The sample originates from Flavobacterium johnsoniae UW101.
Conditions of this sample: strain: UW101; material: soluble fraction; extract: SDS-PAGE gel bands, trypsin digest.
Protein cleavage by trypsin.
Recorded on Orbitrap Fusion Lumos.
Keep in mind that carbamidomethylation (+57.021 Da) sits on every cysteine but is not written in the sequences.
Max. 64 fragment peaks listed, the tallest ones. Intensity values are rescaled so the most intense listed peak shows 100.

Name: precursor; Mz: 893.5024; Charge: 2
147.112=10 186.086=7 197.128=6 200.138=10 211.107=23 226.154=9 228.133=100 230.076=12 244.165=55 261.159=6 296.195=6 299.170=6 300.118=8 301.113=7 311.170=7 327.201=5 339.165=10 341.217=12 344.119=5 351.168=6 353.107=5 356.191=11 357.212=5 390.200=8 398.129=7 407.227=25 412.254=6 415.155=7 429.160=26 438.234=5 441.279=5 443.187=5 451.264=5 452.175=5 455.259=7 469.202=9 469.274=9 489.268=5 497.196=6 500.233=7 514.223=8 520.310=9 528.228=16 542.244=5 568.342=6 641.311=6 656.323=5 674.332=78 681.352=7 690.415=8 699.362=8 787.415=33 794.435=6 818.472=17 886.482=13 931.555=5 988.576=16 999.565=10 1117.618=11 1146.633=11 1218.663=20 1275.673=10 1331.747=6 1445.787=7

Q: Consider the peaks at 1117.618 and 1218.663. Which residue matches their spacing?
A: For a gap of 101.045, the match is threonine (T), with residue mass 101.048.

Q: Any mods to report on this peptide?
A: No, none.

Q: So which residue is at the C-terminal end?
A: Residue: lysine (K).

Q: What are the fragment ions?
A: 147.112 [y1], 244.165 [y2], 407.227 [y3], 520.310 [y4], 690.415 [y6], 818.472 [y8], 931.555 [y9], 988.576 [y10], 1117.618 [y11], 1218.663 [y12], 1331.747 [y13], 1445.787 [y14], 228.133 [b2], 341.217 [b3], 455.259 [b4], 568.342 [b5], 226.154 [y2-H2O], 390.200 [y3-NH3], 211.107 [b2-NH3], 438.234 [b4-NH3], 200.138 [a2], 186.086 [internal-GAG], 299.170 [internal-GLGA], 356.191 [internal-QIN], 469.274 [internal-QINL]

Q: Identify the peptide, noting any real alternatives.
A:
* VQINLTEGLGAGILYPK (prob. 0.99)